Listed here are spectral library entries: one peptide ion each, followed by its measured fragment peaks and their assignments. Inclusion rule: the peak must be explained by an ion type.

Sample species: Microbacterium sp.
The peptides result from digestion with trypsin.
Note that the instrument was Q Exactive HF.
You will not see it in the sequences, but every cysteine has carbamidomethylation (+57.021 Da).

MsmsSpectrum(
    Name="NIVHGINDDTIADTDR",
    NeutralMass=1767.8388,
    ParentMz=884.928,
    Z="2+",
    ms2=[(175.120,0.19,"y1"),(200.139,0.44,"a2"),(228.134,0.61,"b2"),(237.133,0.12,"internal VH"),(327.204,0.14,"b3"),(391.192,0.33,"y3"),(464.260,0.11,"b4"),(521.287,0.11,"b5"),(791.380,0.12,"y7"),(1135.479,0.40,"y10"),(1248.574,0.17,"y11"),(1305.583,1.00,"y12"),(1442.642,0.47,"y13")]
)
Conf.: confident

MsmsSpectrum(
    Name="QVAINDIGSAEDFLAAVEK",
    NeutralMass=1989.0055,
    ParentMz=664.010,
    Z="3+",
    ms2=[(147.112,0.16,"y1"),(157.134,0.12,"internal AI-CO"),(159.076,0.14,"internal SA"),(185.128,0.15,"internal AI"),(200.138,0.20,"a2"),(201.087,0.22,"internal AE"),(228.133,0.48,"b2"),(258.144,0.24,"y2-H2O"),(276.154,0.39,"y2"),(299.170,0.54,"b3"),(343.158,0.17,"internal IND"),(375.223,0.21,"y3"),(395.225,0.15,"b4-NH3"),(414.196,0.16,"internal AIND"),(446.260,0.41,"y4"),(517.298,0.66,"y5"),(623.309,0.40,"b6-H2O"),(630.380,0.45,"y6"),(641.325,1.00,"b6"),(777.446,0.43,"y7"),(892.474,0.64,"y8"),(1021.523,0.64,"y9"),(1092.549,0.13,"y10"),(1213.551,0.16,"b12"),(1236.616,0.40,"y12")]
)
Conf.: confident

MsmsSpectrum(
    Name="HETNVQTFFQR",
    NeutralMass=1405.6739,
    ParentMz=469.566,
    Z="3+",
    ms2=[(110.072,0.83,"Imm-H"),(120.081,0.97,"Imm-F"),(175.119,0.74,"y1"),(267.109,0.93,"b2"),(450.249,0.98,"y3"),(482.195,1.00,"b4"),(581.266,0.52,"b5"),(597.314,0.50,"y4"),(698.365,0.79,"y5")]
)
Conf.: confident